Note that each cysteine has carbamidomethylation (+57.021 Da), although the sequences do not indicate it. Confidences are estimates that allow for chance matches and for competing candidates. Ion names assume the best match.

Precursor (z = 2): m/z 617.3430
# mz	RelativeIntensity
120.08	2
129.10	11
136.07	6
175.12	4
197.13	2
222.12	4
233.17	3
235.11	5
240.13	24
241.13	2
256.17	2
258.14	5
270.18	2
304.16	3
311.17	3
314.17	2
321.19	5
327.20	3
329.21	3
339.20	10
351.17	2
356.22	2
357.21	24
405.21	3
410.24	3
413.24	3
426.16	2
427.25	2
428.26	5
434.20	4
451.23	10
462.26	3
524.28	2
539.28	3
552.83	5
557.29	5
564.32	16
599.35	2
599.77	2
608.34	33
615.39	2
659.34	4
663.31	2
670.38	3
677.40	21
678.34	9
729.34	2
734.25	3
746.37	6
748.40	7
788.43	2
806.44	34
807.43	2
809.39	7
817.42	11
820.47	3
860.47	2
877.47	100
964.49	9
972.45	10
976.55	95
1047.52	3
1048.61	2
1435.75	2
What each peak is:
175.12  y1
240.13  b2-H2O
258.14  b2
304.16  y2
314.17  AEI internal
339.20  y5 2+
356.22  EIL internal
357.21  b3
410.24  b4-H2O
413.24  VAEI internal
427.25  AEIL internal
428.26  b4
434.20  y3-NH3
451.23  y3
539.28  b5-H2O
552.83  y9 2+
557.29  b5
564.32  y4
608.34  precursor-H2O 2+
670.38  b6
677.40  y5
788.43  y6-H2O
806.44  y6
877.47  y7
976.55  y8
Leading candidate: EKVAEILFER (almost certain, 99%)
Formula: C56H92N14O17
Calculated monoisotopic mass: 1232.6765 Da
Precursor mass error: -4.1 ppm
Backbone bonds with an ion: 9 of 9
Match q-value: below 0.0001

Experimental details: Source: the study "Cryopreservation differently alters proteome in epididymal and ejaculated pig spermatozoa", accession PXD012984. Species of origin: Sus scrofa domesticus. Recorded for this sample: material: spermatozoa. Proteins were digested with trypsin. Spectra from TripleTOF 5600.